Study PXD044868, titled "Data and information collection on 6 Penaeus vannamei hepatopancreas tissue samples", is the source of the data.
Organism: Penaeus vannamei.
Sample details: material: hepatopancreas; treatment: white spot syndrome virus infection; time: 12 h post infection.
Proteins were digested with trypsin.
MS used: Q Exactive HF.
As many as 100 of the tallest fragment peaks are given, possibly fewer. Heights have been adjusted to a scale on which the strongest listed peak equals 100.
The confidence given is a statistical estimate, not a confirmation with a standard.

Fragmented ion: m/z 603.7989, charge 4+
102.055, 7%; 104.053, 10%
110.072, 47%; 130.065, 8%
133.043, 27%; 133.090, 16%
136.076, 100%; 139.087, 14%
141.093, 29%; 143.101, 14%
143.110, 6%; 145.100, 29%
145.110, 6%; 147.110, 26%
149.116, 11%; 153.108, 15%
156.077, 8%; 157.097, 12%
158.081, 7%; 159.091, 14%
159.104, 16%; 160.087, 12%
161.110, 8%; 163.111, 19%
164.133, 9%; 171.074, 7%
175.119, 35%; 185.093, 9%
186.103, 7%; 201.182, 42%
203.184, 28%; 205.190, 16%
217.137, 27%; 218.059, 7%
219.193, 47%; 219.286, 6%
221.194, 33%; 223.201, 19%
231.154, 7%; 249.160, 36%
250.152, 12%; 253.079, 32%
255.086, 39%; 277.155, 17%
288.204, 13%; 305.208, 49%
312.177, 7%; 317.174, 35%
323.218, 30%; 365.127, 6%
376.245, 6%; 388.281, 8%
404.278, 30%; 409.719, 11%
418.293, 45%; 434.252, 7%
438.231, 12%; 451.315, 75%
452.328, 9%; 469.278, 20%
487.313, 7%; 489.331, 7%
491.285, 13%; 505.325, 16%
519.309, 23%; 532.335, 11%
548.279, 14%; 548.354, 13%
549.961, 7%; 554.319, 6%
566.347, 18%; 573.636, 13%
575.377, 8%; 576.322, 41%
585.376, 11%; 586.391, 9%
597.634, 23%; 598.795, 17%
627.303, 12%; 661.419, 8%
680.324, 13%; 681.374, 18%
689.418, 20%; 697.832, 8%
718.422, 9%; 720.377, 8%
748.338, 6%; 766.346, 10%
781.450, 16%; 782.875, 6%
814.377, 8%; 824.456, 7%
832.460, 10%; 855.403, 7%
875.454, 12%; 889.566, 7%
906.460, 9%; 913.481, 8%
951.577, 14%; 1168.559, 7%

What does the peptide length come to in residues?
Residues: 16.

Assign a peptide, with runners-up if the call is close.
* [+304.2054]-VDGLC[+57.0215]GFYTGYGHDDK[+304.2054] - 0.99

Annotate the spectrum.
110.072	imm(H)
133.043	imm(C(cam))
136.076	imm(Y)
365.127	int. C[+57.0215]GF
404.278	b1
409.719	y4(2+)
438.231	y5(2+)
451.315	y1
519.309	b2
548.279	y7(2+)
566.347	y2
576.322	b3
598.795	y8(2+)
661.419	a4
680.324	y9(2+)
681.374	y3
689.418	b4
875.454	y5
906.460	b6

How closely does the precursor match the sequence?
The mass error is -0.5 ppm, as the calculated m/z is 603.7992.